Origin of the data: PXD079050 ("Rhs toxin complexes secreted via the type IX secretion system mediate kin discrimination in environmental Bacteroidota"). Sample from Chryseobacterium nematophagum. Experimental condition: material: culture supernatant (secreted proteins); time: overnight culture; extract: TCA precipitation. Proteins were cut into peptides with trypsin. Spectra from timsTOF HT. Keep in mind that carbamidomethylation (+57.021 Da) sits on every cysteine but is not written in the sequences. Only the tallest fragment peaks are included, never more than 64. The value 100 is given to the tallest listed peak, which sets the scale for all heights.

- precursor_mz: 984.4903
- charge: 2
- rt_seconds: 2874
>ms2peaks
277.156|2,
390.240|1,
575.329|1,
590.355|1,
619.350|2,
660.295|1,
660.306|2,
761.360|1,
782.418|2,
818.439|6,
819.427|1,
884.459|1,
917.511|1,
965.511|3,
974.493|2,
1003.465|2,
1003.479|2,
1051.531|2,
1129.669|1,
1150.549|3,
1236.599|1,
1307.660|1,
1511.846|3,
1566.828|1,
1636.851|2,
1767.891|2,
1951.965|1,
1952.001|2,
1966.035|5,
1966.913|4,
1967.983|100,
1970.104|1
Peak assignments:
575.329  y5-NH3
660.306  b6
761.360  b7
818.439  y7
884.459  y15²⁺
965.511  y8
1003.479  b9
1150.549  b10
1636.851  y14
1767.891  y15
1967.983  parent
Proposed peptide: AEMAKETELFPELNFAK
Conf.: 90%
Other candidates: none
Modifications: none
Chemical formula: C89H138N20O28S
Bonds covered: 6 of 16